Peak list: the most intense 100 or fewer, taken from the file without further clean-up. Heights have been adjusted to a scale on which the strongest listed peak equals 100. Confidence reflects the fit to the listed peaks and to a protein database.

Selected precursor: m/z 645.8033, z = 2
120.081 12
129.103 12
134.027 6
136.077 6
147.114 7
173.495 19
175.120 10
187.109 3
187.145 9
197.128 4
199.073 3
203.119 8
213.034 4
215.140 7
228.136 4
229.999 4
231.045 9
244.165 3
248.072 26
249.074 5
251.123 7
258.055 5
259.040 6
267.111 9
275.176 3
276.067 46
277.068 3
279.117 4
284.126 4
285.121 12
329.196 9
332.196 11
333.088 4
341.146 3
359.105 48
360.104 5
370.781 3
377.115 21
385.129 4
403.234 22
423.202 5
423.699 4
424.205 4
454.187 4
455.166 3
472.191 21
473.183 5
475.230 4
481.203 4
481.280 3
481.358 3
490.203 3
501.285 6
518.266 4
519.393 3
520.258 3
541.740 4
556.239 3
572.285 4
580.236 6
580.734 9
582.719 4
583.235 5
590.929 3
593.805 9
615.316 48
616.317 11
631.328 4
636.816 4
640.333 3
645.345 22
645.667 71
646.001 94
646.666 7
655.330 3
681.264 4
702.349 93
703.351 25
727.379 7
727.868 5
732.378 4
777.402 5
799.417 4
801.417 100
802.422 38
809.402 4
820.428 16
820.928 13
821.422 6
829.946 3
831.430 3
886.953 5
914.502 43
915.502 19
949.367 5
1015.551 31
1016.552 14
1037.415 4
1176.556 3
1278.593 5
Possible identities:
#1 NC[Carboxymethyl]TIVSPDAGGAK (0.99)
PTMs: carboxymethylation on C2 | Cleavages seen: 10 of 12 | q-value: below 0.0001 | Observed mass: 1289.592 Da | Stretches of unproven order: N1-C2, G11-A12
Fragment annotation:
mz,ion
129.103,y(1)-H2O
147.114,y(1)
187.109,internal VS
187.145,internal TI-CO
197.128,internal TI-H2O
215.140,internal TI
248.072,a(2)
249.074,a(2) M+1
251.123,y(6)-NH3^2
258.055,b(2)-H2O
259.040,b(2)-NH3
275.176,y(3)
276.067,b(2)
277.068,b(2) M+1
284.126,internal PDA
332.196,y(4)
341.146,internal PDAG
359.105,b(3)-H2O
377.115,b(3)
403.234,y(5)
472.191,b(4)-H2O
490.203,b(4)
518.266,y(6)
615.316,y(7)
616.317,y(7) M+1
702.349,y(8)
703.351,y(8) M+1
801.417,y(9)
802.422,y(9) M+1
914.502,y(10)
915.502,y(10) M+1
1015.551,y(11)
1016.552,y(11) M+1

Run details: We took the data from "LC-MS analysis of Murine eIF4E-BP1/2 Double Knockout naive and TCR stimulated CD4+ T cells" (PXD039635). This one is from Mus musculus. Conditions of this sample: material: CD4+ T cells. Enzymatic digestion was performed using trypsin. The instrument used was Orbitrap Fusion.